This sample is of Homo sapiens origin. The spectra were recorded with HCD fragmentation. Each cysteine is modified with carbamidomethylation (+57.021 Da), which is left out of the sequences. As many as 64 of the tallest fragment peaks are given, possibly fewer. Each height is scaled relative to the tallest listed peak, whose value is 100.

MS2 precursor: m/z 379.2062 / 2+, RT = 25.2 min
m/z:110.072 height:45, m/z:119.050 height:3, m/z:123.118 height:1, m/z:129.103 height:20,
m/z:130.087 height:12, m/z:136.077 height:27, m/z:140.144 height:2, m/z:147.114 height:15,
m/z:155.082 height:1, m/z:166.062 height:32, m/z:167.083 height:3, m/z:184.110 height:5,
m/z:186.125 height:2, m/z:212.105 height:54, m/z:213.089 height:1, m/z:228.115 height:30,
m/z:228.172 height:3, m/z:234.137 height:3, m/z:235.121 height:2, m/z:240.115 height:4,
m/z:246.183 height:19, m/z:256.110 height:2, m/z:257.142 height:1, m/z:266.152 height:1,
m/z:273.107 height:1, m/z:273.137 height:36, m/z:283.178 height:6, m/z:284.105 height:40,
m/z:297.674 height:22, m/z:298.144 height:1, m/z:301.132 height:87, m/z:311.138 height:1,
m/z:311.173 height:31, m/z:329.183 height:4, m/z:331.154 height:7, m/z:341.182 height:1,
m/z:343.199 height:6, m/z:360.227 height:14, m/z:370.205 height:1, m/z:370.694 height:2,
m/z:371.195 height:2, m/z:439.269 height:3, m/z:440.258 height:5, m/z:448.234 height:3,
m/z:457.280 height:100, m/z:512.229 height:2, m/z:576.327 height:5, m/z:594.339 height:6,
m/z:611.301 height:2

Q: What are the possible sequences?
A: YHPNVK
Match probability: 99%

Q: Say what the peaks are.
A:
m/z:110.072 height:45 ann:Imm-H, m/z:119.050 height:3 ann:n/a, m/z:123.118 height:1 ann:n/a, m/z:129.103 height:20 ann:y1-18,
m/z:130.087 height:12 ann:y1-17, m/z:136.077 height:27 ann:Imm-Y, m/z:140.144 height:2 ann:n/a, m/z:147.114 height:15 ann:y1,
m/z:155.082 height:1 ann:n/a, m/z:166.062 height:32 ann:n/a, m/z:167.083 height:3 ann:n/a, m/z:184.110 height:5 ann:internal PN-28,
m/z:186.125 height:2 ann:n/a, m/z:212.105 height:54 ann:internal PN, m/z:213.089 height:1 ann:n/a, m/z:228.115 height:30 ann:n/a,
m/z:228.172 height:3 ann:y2-18, m/z:234.137 height:3 ann:n/a, m/z:235.121 height:2 ann:internal HP, m/z:240.115 height:4 ann:n/a,
m/z:246.183 height:19 ann:y2, m/z:256.110 height:2 ann:n/a, m/z:257.142 height:1 ann:n/a, m/z:266.152 height:1 ann:n/a,
m/z:273.107 height:1 ann:n/a, m/z:273.137 height:36 ann:a2, m/z:283.178 height:6 ann:n/a, m/z:284.105 height:40 ann:n/a,
m/z:297.674 height:22 ann:y5^2, m/z:298.144 height:1 ann:n/a, m/z:301.132 height:87 ann:b2, m/z:311.138 height:1 ann:n/a,
m/z:311.173 height:31 ann:internal PNV, m/z:329.183 height:4 ann:n/a, m/z:331.154 height:7 ann:n/a, m/z:341.182 height:1 ann:n/a,
m/z:343.199 height:6 ann:y3-17, m/z:360.227 height:14 ann:y3, m/z:370.205 height:1 ann:n/a, m/z:370.694 height:2 ann:precursor-17^2,
m/z:371.195 height:2 ann:n/a, m/z:439.269 height:3 ann:y4-18, m/z:440.258 height:5 ann:y4-17, m/z:448.234 height:3 ann:internal HPNV,
m/z:457.280 height:100 ann:y4, m/z:512.229 height:2 ann:b4, m/z:576.327 height:5 ann:n/a, m/z:594.339 height:6 ann:y5,
m/z:611.301 height:2 ann:b5

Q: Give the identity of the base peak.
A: m/z 457.280: y4, the last 4 residues (PNVK), charge 1+.

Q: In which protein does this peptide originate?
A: Cytosolic 5'-nucleotidase 3A (NT5C3A, Q9H0P0), residues 220 to 225.

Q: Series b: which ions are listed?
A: b2, b4 and b5.